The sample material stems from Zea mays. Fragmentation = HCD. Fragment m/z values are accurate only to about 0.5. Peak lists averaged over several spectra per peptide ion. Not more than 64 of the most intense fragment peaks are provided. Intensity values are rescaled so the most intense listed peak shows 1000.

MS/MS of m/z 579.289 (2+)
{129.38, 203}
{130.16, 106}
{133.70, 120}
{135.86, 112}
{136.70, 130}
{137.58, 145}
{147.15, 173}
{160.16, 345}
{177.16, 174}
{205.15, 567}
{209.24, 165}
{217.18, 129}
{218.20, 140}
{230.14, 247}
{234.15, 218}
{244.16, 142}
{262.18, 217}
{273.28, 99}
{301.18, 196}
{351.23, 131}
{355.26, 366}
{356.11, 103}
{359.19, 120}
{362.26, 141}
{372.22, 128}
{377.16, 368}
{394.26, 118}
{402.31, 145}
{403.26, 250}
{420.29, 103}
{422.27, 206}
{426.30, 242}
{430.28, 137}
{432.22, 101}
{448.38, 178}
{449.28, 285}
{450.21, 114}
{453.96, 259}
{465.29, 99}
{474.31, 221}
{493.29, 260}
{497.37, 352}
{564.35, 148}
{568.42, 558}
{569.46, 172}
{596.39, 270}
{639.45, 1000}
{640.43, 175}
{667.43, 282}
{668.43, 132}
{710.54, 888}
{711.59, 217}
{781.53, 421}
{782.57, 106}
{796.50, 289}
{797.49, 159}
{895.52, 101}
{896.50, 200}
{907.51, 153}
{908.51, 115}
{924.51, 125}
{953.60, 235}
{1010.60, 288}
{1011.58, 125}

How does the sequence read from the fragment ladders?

The neutral mass calculated from the precursor m/z 579.289 and charge 2+ is 1156.563 Da.

y ions, from the C-terminus, starting at water plus a proton (19.018):
y1 147.15: +128.13 = K/Q
y2 218.20: +71.05 = A
y3 355.26: +137.06 = H
y4 426.30: +71.04 = A
y5 497.37: +71.07 = A
y6 568.42: +71.05 = A
y7 639.45: +71.03 = A
y8 710.54: +71.09 = A
y9 781.53: +70.99 = A
y10 896.50: +114.97 = D
y11 953.60: +57.10 = G
y12 1010.60: +57.00 = G
Final y -> MH+: 146.97 = F

The b series goes from the N-terminus, and its starting value is a proton (1.007):
b2 205.15: +204.14 = tentatively C + T, or F + G, or G + M(+15.99), order unknown
b3 262.18: +57.03 = G
b4 377.16: +114.98 = D
b5 448.38: +71.22 = A

The sequence assigned to this spectrum is FGGDAAAAAAHAK, and its computed mass is 1156.563 Da. The masses do not tell K from Q, so that choice is not read from the ladders.

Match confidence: near certain, 99%
Peak labels:
ion	m/z
y_1	147.15
y_2	218.20
y_3	355.26
y_4	426.30
y_5	497.37
y_6	568.42
y_7	639.45
y_8	710.54
y_9	781.53
y_10	896.50
y_11	953.60
y_12	1010.60
b_2	205.15
b_3	262.18
b_4	377.16
b_5	448.38
b_3-H2O	244.16
b_4-H2O	359.19
b_5-H2O	430.28
a_2	177.16
a_3	234.15
a_5	420.29
y_3+i	356.11
y_6+i	569.46
y_7+i	640.43
y_8+i	711.59
y_9+i	782.57